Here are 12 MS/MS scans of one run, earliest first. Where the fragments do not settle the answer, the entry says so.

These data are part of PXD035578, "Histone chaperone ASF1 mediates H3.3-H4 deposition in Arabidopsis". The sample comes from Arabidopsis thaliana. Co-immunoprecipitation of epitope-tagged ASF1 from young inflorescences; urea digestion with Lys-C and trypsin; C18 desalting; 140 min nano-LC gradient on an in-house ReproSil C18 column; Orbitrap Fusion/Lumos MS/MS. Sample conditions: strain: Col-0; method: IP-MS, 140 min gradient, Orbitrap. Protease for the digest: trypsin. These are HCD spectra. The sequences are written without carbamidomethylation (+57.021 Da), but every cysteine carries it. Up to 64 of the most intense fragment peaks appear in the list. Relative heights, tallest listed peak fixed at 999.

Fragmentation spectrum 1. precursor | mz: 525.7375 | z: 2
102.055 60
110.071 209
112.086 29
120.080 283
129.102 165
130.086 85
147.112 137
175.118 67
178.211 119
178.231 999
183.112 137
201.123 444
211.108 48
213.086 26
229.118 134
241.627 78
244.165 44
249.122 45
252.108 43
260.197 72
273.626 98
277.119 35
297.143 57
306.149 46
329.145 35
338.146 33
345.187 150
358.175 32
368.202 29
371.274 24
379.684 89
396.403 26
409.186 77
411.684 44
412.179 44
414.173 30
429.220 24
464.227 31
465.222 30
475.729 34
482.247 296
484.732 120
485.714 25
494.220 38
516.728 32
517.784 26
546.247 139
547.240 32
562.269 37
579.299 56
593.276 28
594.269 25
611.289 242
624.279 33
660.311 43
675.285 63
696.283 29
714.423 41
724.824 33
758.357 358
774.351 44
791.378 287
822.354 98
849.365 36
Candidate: EVFEHSM[Oxidation]R (prob. 99%)
Modified residues: oxidation on M7
Monoisotopic mass: 1049.4600 Da
Precursor error: +0.4 ppm
Matched intensity: 51%
What each peak is:
102.055 60 [a1]
110.071 209 [Imm-H]
112.086 29 [Imm-R-NH3]
120.080 283 [Imm-F]
129.102 165 [unassigned]
130.086 85 [unassigned]
147.112 137 [unassigned]
175.118 67 [y1]
178.211 119 [unassigned]
178.231 999 [unassigned]
183.112 137 [unassigned]
201.123 444 [a2]
211.108 48 [b2-H2O]
213.086 26 [unassigned]
229.118 134 [b2]
241.627 78 [y4-CH4SO(2+)]
244.165 44 [unassigned]
249.122 45 [unassigned]
252.108 43 [unassigned]
260.197 72 [unassigned]
273.626 98 [y4(2+)]
277.119 35 [unassigned]
297.143 57 [unassigned]
306.149 46 [y5-CH4SO(2+)]
329.145 35 [y5-H2O(2+)]
338.146 33 [y5(2+)]
345.187 150 [y3-CH4SO]
358.175 32 [b3-H2O]
368.202 29 [unassigned]
371.274 24 [unassigned]
379.684 89 [y6-CH4SO(2+)]
396.403 26 [unassigned]
409.186 77 [y3]
411.684 44 [y6(2+)]
412.179 44 [unassigned]
414.173 30 [unassigned]
429.220 24 [unassigned]
464.227 31 [unassigned]
465.222 30 [unassigned]
475.729 34 [unassigned]
482.247 296 [y4-CH4SO]
484.732 120 [unassigned]
485.714 25 [unassigned]
494.220 38 [unassigned]
516.728 32 [prec-H2O(2+)]
517.784 26 [unassigned]
546.247 139 [y4]
547.240 32 [unassigned]
562.269 37 [unassigned]
579.299 56 [unassigned]
593.276 28 [unassigned]
594.269 25 [unassigned]
611.289 242 [y5-CH4SO]
624.279 33 [b5-H2O]
660.311 43 [unassigned]
675.285 63 [y5]
696.283 29 [unassigned]
714.423 41 [unassigned]
724.824 33 [unassigned]
758.357 358 [y6-CH4SO]
774.351 44 [unassigned]
791.378 287 [unassigned]
822.354 98 [y6]
849.365 36 [unassigned]

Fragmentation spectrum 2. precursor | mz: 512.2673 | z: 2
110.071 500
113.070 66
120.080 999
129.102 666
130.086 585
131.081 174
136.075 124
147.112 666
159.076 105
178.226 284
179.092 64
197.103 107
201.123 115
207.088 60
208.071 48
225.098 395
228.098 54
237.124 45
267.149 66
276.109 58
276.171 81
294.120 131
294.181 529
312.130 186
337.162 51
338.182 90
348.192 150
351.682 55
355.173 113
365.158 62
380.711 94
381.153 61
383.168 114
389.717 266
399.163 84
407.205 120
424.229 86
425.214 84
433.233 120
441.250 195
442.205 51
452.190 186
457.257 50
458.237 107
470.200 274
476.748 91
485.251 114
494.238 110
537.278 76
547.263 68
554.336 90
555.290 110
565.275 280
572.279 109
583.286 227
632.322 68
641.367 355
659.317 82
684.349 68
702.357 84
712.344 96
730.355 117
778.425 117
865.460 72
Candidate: ASSHSLFFK (prob. 99%)
Modified residues: none
Monoisotopic mass: 1022.5185 Da
Precursor error: +1.5 ppm
Matched intensity: 83%
What each peak is:
110.071 500 [Imm-H]
113.070 66 [unassigned]
120.080 999 [Imm-F]
129.102 666 [y1-H2O]
130.086 585 [y1-NH3]
131.081 174 [a2]
136.075 124 [unassigned]
147.112 666 [y1]
159.076 105 [b2]
178.226 284 [unassigned]
179.092 64 [unassigned]
197.103 107 [int SH-CO]
201.123 115 [int SL]
207.088 60 [int SH-H2O]
208.071 48 [unassigned]
225.098 395 [int SH]
228.098 54 [b3-H2O]
237.124 45 [unassigned]
267.149 66 [unassigned]
276.109 58 [unassigned]
276.171 81 [y2-H2O]
294.120 131 [int SSH-H2O]
294.181 529 [y2]
312.130 186 [int SSH]
337.162 51 [unassigned]
338.182 90 [int HSL]
348.192 150 [int SLF]
351.682 55 [unassigned]
355.173 113 [a4]
365.158 62 [b4-H2O]
380.711 94 [y6-H2O(2+)]
381.153 61 [unassigned]
383.168 114 [b4]
389.717 266 [y6(2+)]
399.163 84 [int SSHS]
407.205 120 [unassigned]
424.229 86 [unassigned]
425.214 84 [int SHSL]
433.233 120 [y7(2+)]
441.250 195 [y3]
442.205 51 [a5]
452.190 186 [b5-H2O]
457.257 50 [unassigned]
458.237 107 [unassigned]
470.200 274 [b5]
476.748 91 [y8(2+)]
485.251 114 [int HSLF]
494.238 110 [unassigned]
537.278 76 [unassigned]
547.263 68 [unassigned]
554.336 90 [y4]
555.290 110 [a6]
565.275 280 [b6-H2O]
572.279 109 [unassigned]
583.286 227 [b6]
632.322 68 [unassigned]
641.367 355 [y5]
659.317 82 [unassigned]
684.349 68 [unassigned]
702.357 84 [a7]
712.344 96 [b7-H2O]
730.355 117 [b7]
778.425 117 [y6]
865.460 72 [y7]

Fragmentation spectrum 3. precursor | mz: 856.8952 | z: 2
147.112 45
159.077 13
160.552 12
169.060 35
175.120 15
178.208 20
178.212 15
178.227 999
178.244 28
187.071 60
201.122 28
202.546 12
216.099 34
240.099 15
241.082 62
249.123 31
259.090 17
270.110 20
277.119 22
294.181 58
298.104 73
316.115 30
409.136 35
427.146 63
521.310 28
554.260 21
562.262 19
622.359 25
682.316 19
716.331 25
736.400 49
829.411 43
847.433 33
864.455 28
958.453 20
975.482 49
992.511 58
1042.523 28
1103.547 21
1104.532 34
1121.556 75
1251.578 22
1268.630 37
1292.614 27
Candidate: EGEEFEQQNTNLFK (prob. 99%)
Modified residues: none
Monoisotopic mass: 1711.7689 Da
Precursor error: +4.0 ppm
Matched intensity: 34%
What each peak is:
147.112 45 [y1]
159.077 13 [a2]
160.552 12 [unassigned]
169.060 35 [b2-H2O]
175.120 15 [unassigned]
178.208 20 [unassigned]
178.212 15 [unassigned]
178.227 999 [unassigned]
178.244 28 [unassigned]
187.071 60 [b2]
201.122 28 [unassigned]
202.546 12 [unassigned]
216.099 34 [unassigned]
240.099 15 [unassigned]
241.082 62 [unassigned]
249.123 31 [unassigned]
259.090 17 [unassigned]
270.110 20 [unassigned]
277.119 22 [unassigned]
294.181 58 [y2]
298.104 73 [b3-H2O]
316.115 30 [b3]
409.136 35 [unassigned]
427.146 63 [b4-H2O]
521.310 28 [y4]
554.260 21 [unassigned]
562.262 19 [unassigned]
622.359 25 [y5]
682.316 19 [unassigned]
716.331 25 [unassigned]
736.400 49 [y6]
829.411 43 [unassigned]
847.433 33 [y7-NH3]
864.455 28 [y7]
958.453 20 [unassigned]
975.482 49 [y8-NH3]
992.511 58 [y8]
1042.523 28 [unassigned]
1103.547 21 [y9-H2O]
1104.532 34 [y9-NH3]
1121.556 75 [y9]
1251.578 22 [unassigned]
1268.630 37 [y10]
1292.614 27 [unassigned]

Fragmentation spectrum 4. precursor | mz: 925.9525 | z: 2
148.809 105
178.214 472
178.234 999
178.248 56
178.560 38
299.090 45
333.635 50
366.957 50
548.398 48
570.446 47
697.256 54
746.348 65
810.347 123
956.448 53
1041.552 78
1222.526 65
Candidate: HGPM[Oxidation]EEIPEEGVAALAGK (prob. 60%); another sequence or form (prob. 40%)
What each peak is:
148.809 105 [unassigned]
178.214 472 [unassigned]
178.234 999 [unassigned]
178.248 56 [unassigned]
178.560 38 [unassigned]
299.090 45 [unassigned]
333.635 50 [unassigned]
366.957 50 [unassigned]
548.398 48 [unassigned]
570.446 47 [unassigned]
697.256 54 [b6]
746.348 65 [b7-CH4SO]
810.347 123 [b7]
956.448 53 [unassigned]
1041.552 78 [y11]
1222.526 65 [b11]

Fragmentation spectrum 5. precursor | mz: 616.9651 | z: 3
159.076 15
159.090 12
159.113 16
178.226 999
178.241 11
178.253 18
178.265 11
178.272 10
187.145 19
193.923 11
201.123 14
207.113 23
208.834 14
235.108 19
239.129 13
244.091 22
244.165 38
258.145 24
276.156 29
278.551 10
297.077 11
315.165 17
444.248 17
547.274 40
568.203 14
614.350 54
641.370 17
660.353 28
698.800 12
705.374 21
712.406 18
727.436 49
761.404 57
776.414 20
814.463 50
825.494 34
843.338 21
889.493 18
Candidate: DGFM[Oxidation]VHASQVTLGDVEK (prob. 90%)
Modified residues: oxidation on M4
Monoisotopic mass: 1847.8724 Da
Precursor error: +0.6 ppm
Matched intensity: 11%
What each peak is:
159.076 15 [unassigned]
159.090 12 [unassigned]
159.113 16 [unassigned]
178.226 999 [unassigned]
178.241 11 [unassigned]
178.253 18 [unassigned]
178.265 11 [unassigned]
178.272 10 [unassigned]
187.145 19 [unassigned]
193.923 11 [unassigned]
201.123 14 [unassigned]
207.113 23 [unassigned]
208.834 14 [unassigned]
235.108 19 [unassigned]
239.129 13 [unassigned]
244.091 22 [unassigned]
244.165 38 [unassigned]
258.145 24 [y2-H2O]
276.156 29 [y2]
278.551 10 [unassigned]
297.077 11 [unassigned]
315.165 17 [unassigned]
444.248 17 [unassigned]
547.274 40 [y5]
568.203 14 [unassigned]
614.350 54 [unassigned]
641.370 17 [unassigned]
660.353 28 [y6]
698.800 12 [unassigned]
705.374 21 [unassigned]
712.406 18 [unassigned]
727.436 49 [unassigned]
761.404 57 [y7]
776.414 20 [unassigned]
814.463 50 [unassigned]
825.494 34 [unassigned]
843.338 21 [b8-H2O]
889.493 18 [unassigned]

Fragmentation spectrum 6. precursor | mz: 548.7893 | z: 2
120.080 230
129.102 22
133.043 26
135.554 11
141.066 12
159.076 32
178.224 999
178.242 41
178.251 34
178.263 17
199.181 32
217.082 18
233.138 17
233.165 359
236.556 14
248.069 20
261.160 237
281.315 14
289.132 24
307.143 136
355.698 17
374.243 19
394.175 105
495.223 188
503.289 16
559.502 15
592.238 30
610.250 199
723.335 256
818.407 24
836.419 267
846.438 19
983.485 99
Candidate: IFILDTSCK (prob. 99%)
Modified residues: only the fixed ones
Monoisotopic mass: 1095.5634 Da
Precursor error: +0.6 ppm
Matched intensity: 64%
What each peak is:
120.080 230 [Imm-F]
129.102 22 [y1-H2O]
133.043 26 [Imm-C(cam)]
135.554 11 [unassigned]
141.066 12 [unassigned]
159.076 32 [unassigned]
178.224 999 [unassigned]
178.242 41 [unassigned]
178.251 34 [unassigned]
178.263 17 [unassigned]
199.181 32 [unassigned]
217.082 18 [int DT]
233.138 17 [unassigned]
233.165 359 [a2]
236.556 14 [unassigned]
248.069 20 [int SC]
261.160 237 [b2]
281.315 14 [unassigned]
289.132 24 [y2-H2O]
307.143 136 [y2]
355.698 17 [unassigned]
374.243 19 [b3]
394.175 105 [y3]
495.223 188 [y4]
503.289 16 [unassigned]
559.502 15 [unassigned]
592.238 30 [y5-H2O]
610.250 199 [y5]
723.335 256 [y6]
818.407 24 [y7-H2O]
836.419 267 [y7]
846.438 19 [unassigned]
983.485 99 [y8]

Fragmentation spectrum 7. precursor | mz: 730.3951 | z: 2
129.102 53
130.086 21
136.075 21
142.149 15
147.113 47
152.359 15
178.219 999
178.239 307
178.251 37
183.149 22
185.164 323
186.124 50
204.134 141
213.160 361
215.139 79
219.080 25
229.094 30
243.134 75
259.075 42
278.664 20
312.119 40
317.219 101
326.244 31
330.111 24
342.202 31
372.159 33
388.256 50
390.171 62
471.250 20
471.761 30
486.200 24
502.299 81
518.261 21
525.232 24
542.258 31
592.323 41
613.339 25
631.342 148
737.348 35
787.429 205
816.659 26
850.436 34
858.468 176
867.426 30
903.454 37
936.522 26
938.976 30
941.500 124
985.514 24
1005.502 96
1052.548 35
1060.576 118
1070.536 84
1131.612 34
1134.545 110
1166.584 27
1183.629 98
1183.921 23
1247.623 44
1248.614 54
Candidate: IVLEM[Oxidation]AGVENALGK (prob. 99%)
Modified residues: oxidation on M5
Monoisotopic mass: 1458.7752 Da
Precursor error: +0.3 ppm
Matched intensity: 48%
What each peak is:
129.102 53 [y1-H2O]
130.086 21 [y1-NH3]
136.075 21 [unassigned]
142.149 15 [unassigned]
147.113 47 [y1]
152.359 15 [unassigned]
178.219 999 [unassigned]
178.239 307 [unassigned]
178.251 37 [unassigned]
183.149 22 [unassigned]
185.164 323 [a2]
186.124 50 [y2-H2O]
204.134 141 [y2]
213.160 361 [b2]
215.139 79 [unassigned]
219.080 25 [unassigned]
229.094 30 [unassigned]
243.134 75 [unassigned]
259.075 42 [unassigned]
278.664 20 [unassigned]
312.119 40 [unassigned]
317.219 101 [y3]
326.244 31 [b3]
330.111 24 [unassigned]
342.202 31 [int VLE]
372.159 33 [int LEM[Oxidation]-H2O]
388.256 50 [y4]
390.171 62 [int LEM[Oxidation]]
471.250 20 [unassigned]
471.761 30 [unassigned]
486.200 24 [unassigned]
502.299 81 [y5]
518.261 21 [unassigned]
525.232 24 [unassigned]
542.258 31 [unassigned]
592.323 41 [unassigned]
613.339 25 [unassigned]
631.342 148 [y6]
737.348 35 [unassigned]
787.429 205 [y8]
816.659 26 [unassigned]
850.436 34 [unassigned]
858.468 176 [y9]
867.426 30 [unassigned]
903.454 37 [unassigned]
936.522 26 [unassigned]
938.976 30 [unassigned]
941.500 124 [y10-CH4SO]
985.514 24 [unassigned]
1005.502 96 [y10]
1052.548 35 [unassigned]
1060.576 118 [unassigned]
1070.536 84 [unassigned]
1131.612 34 [unassigned]
1134.545 110 [y11]
1166.584 27 [unassigned]
1183.629 98 [y12-CH4SO]
1183.921 23 [unassigned]
1247.623 44 [y12]
1248.614 54 [unassigned]

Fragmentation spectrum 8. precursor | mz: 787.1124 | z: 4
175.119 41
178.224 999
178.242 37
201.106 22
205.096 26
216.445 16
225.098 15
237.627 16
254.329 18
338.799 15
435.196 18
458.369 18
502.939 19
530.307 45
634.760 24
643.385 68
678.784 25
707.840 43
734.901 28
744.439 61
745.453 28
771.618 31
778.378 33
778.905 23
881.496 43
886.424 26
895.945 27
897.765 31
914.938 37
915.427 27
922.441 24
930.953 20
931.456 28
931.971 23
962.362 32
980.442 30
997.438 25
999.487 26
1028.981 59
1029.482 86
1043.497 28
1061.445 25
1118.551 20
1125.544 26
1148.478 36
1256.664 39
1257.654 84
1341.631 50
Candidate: [Acetyl]-M[Oxidation]EHGSFTNVSHASFTLSEEDHTLANAVR (prob. 90%)
Modified residues: acetylation on the N-terminus and oxidation on M1
Monoisotopic mass: 3144.4207 Da
Precursor error: -0.1 ppm
Matched intensity: 26%
What each peak is:
175.119 41 [y1]
178.224 999 [unassigned]
178.242 37 [unassigned]
201.106 22 [unassigned]
205.096 26 [unassigned]
216.445 16 [unassigned]
225.098 15 [unassigned]
237.627 16 [unassigned]
254.329 18 [unassigned]
338.799 15 [unassigned]
435.196 18 [unassigned]
458.369 18 [unassigned]
502.939 19 [unassigned]
530.307 45 [y5]
634.760 24 [b11-NH3(2+)]
643.385 68 [y6]
678.784 25 [b12(2+)]
707.840 43 [unassigned]
734.901 28 [unassigned]
744.439 61 [y7]
745.453 28 [unassigned]
771.618 31 [unassigned]
778.378 33 [y14(2+)]
778.905 23 [unassigned]
881.496 43 [y8]
886.424 26 [y16-H2O(2+)]
895.945 27 [unassigned]
897.765 31 [unassigned]
914.938 37 [unassigned]
915.427 27 [unassigned]
922.441 24 [y17-NH3(2+)]
930.953 20 [y17(2+)]
931.456 28 [y17(2+) M+1]
931.971 23 [unassigned]
962.362 32 [b8]
980.442 30 [unassigned]
997.438 25 [b9-CH4SO]
999.487 26 [y18(2+)]
1028.981 59 [unassigned]
1029.482 86 [unassigned]
1043.497 28 [unassigned]
1061.445 25 [b9]
1118.551 20 [unassigned]
1125.544 26 [y10]
1148.478 36 [b10]
1256.664 39 [unassigned]
1257.654 84 [unassigned]
1341.631 50 [y12]

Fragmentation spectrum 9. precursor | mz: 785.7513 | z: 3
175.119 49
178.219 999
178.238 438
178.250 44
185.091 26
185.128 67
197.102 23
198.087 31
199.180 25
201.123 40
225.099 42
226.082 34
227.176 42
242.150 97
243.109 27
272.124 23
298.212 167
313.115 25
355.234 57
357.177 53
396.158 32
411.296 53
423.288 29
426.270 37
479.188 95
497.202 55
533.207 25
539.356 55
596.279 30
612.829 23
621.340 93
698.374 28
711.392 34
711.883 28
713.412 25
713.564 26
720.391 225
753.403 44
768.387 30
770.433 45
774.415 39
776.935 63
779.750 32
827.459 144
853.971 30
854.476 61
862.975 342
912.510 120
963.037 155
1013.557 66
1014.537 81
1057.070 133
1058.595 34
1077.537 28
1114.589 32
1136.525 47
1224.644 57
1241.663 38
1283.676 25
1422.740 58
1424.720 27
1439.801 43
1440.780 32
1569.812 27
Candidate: QNSTTVATLPTPLNFPEVNRR (prob. 99%)
Modified residues: none
Monoisotopic mass: 2354.2343 Da
Precursor error: -0.9 ppm
Matched intensity: 40%
What each peak is:
175.119 49 [y1]
178.219 999 [unassigned]
178.238 438 [unassigned]
178.250 44 [unassigned]
185.091 26 [unassigned]
185.128 67 [unassigned]
197.102 23 [unassigned]
198.087 31 [unassigned]
199.180 25 [unassigned]
201.123 40 [int TV]
225.099 42 [b2-H2O]
226.082 34 [b2-NH3]
227.176 42 [unassigned]
242.150 97 [unassigned]
243.109 27 [b2]
272.124 23 [unassigned]
298.212 167 [unassigned]
313.115 25 [b3-NH3]
355.234 57 [unassigned]
357.177 53 [unassigned]
396.158 32 [unassigned]
411.296 53 [unassigned]
423.288 29 [unassigned]
426.270 37 [unassigned]
479.188 95 [unassigned]
497.202 55 [unassigned]
533.207 25 [unassigned]
539.356 55 [unassigned]
596.279 30 [unassigned]
612.829 23 [y10-NH3(2+)]
621.340 93 [y10(2+)]
698.374 28 [unassigned]
711.392 34 [y12-H2O(2+)]
711.883 28 [y12-NH3(2+)]
713.412 25 [unassigned]
713.564 26 [unassigned]
720.391 225 [y12(2+)]
753.403 44 [y6-NH3]
768.387 30 [unassigned]
770.433 45 [y6]
774.415 39 [unassigned]
776.935 63 [y13(2+)]
779.750 32 [prec-H2O(3+)]
827.459 144 [y14(2+)]
853.971 30 [y15-H2O(2+)]
854.476 61 [y15-H2O(2+) M+1]
862.975 342 [y15(2+)]
912.510 120 [y16(2+)]
963.037 155 [y17(2+)]
1013.557 66 [y18(2+)]
1014.537 81 [unassigned]
1057.070 133 [y19(2+)]
1058.595 34 [unassigned]
1077.537 28 [unassigned]
1114.589 32 [unassigned]
1136.525 47 [unassigned]
1224.644 57 [y10-NH3]
1241.663 38 [y10]
1283.676 25 [unassigned]
1422.740 58 [y12-NH3]
1424.720 27 [unassigned]
1439.801 43 [unassigned]
1440.780 32 [unassigned]
1569.812 27 [unassigned]

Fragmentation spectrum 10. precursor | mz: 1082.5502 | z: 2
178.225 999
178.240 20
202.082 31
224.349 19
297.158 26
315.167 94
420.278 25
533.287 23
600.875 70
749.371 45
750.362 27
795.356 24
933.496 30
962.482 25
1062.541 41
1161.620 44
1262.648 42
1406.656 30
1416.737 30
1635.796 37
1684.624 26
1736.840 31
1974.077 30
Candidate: NSILTSNTATVEAIDTTDLGK (prob. 99%)
Modified residues: none
Monoisotopic mass: 2163.0907 Da
Precursor error: -2.2 ppm
Matched intensity: 27%
What each peak is:
178.225 999 [unassigned]
178.240 20 [unassigned]
202.082 31 [b2]
224.349 19 [unassigned]
297.158 26 [b3-H2O]
315.167 94 [b3]
420.278 25 [unassigned]
533.287 23 [y5]
600.875 70 [unassigned]
749.371 45 [y7]
750.362 27 [unassigned]
795.356 24 [unassigned]
933.496 30 [y9]
962.482 25 [unassigned]
1062.541 41 [y10]
1161.620 44 [y11]
1262.648 42 [y12]
1406.656 30 [unassigned]
1416.737 30 [y14-H2O]
1635.796 37 [y16]
1684.624 26 [unassigned]
1736.840 31 [y17]
1974.077 30 [unassigned]

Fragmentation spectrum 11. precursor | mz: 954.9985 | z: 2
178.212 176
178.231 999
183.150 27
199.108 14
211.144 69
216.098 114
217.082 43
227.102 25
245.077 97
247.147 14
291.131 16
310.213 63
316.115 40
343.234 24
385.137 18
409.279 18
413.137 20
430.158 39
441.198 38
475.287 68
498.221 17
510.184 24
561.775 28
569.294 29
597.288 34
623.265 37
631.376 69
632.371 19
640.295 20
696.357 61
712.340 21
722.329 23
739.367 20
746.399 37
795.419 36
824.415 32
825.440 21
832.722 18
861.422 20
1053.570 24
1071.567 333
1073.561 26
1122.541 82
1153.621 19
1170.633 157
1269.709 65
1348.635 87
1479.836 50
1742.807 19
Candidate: DEANPLVVPLDDGVVQTK (prob. 99%)
Modified residues: none
Monoisotopic mass: 1907.9840 Da
Precursor error: -0.8 ppm
Matched intensity: 41%
What each peak is:
178.212 176 [unassigned]
178.231 999 [unassigned]
183.150 27 [unassigned]
199.108 14 [unassigned]
211.144 69 [unassigned]
216.098 114 [unassigned]
217.082 43 [a2]
227.102 25 [unassigned]
245.077 97 [b2]
247.147 14 [unassigned]
291.131 16 [unassigned]
310.213 63 [int PLV]
316.115 40 [b3]
343.234 24 [unassigned]
385.137 18 [unassigned]
409.279 18 [int PLVV]
413.137 20 [b4-NH3]
430.158 39 [b4]
441.198 38 [int PLDD]
475.287 68 [y4]
498.221 17 [int PLDDG]
510.184 24 [b5-NH3]
561.775 28 [unassigned]
569.294 29 [unassigned]
597.288 34 [int PLDDGV]
623.265 37 [b6-NH3]
631.376 69 [y6]
632.371 19 [unassigned]
640.295 20 [b6]
696.357 61 [unassigned]
712.340 21 [unassigned]
722.329 23 [b7-NH3]
739.367 20 [b7]
746.399 37 [y7]
795.419 36 [unassigned]
824.415 32 [unassigned]
825.440 21 [unassigned]
832.722 18 [unassigned]
861.422 20 [y8]
1053.570 24 [y10-H2O]
1071.567 333 [y10]
1073.561 26 [unassigned]
1122.541 82 [unassigned]
1153.621 19 [y11-NH3]
1170.633 157 [y11]
1269.709 65 [y12]
1348.635 87 [unassigned]
1479.836 50 [y14]
1742.807 19 [unassigned]

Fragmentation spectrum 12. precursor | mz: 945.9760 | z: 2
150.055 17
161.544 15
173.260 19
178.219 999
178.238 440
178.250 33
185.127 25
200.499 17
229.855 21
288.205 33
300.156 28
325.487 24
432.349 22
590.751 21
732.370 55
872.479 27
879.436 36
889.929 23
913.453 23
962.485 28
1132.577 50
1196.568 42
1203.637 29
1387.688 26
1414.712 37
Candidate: ALDLGPQGIM[Oxidation]FPMIESR (prob. 90%)
Modified residues: oxidation on M10
Monoisotopic mass: 1889.9379 Da
Precursor error: -0.3 ppm
Matched intensity: 14%
What each peak is:
150.055 17 [unassigned]
161.544 15 [unassigned]
173.260 19 [unassigned]
178.219 999 [unassigned]
178.238 440 [unassigned]
178.250 33 [unassigned]
185.127 25 [b2]
200.499 17 [unassigned]
229.855 21 [unassigned]
288.205 33 [unassigned]
300.156 28 [b3]
325.487 24 [unassigned]
432.349 22 [unassigned]
590.751 21 [unassigned]
732.370 55 [y6]
872.479 27 [unassigned]
879.436 36 [y7]
889.929 23 [unassigned]
913.453 23 [unassigned]
962.485 28 [unassigned]
1132.577 50 [y10-CH4SO]
1196.568 42 [y10]
1203.637 29 [unassigned]
1387.688 26 [b13]
1414.712 37 [y13-CH4SO]